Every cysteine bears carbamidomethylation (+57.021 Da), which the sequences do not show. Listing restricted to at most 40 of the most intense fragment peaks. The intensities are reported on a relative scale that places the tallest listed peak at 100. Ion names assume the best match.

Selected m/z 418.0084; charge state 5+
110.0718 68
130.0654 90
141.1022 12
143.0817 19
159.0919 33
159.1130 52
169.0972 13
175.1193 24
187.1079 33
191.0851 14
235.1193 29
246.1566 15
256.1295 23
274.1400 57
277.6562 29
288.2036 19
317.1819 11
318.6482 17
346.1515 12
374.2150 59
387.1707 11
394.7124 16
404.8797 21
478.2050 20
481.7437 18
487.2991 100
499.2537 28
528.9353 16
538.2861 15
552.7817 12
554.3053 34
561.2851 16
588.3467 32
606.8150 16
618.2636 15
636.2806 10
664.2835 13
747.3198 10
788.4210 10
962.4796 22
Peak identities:
110.0718  imm. H
159.1130  a2
169.0972  b2-H2O
175.1193  y1
187.1079  b2
235.1193  PH internal
256.1295  b3-H2O
274.1400  b3
277.6562  y4 2+
288.2036  y2
387.1707  b4-H2O
394.7124  y6 2+
404.8797  y10 3+
481.7437  y8 2+
528.9353  y14 3+
538.2861  y9 2+
554.3053  y4
561.2851  y15 3+
606.8150  y10 2+
788.4210  y6
962.4796  y8
Proposed sequence: SVSMPAETAHISSPHHELR
Estimated confidence: very strong
Also possible: -
Mods: none
Elemental formula: C88H140N28O29S
Explained intensity: 51%
From protein: Inactive rhomboid protein 1 (RHBDF1, Q96CC6)
Residues: 49-67
Protein's organism: Homo sapiens

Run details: Sample source (organism): Homo sapiens. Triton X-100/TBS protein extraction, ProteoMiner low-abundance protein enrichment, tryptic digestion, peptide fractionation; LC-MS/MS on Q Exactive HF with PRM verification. Protein cleavage by trypsin. MS2 fragmentation method: HCD.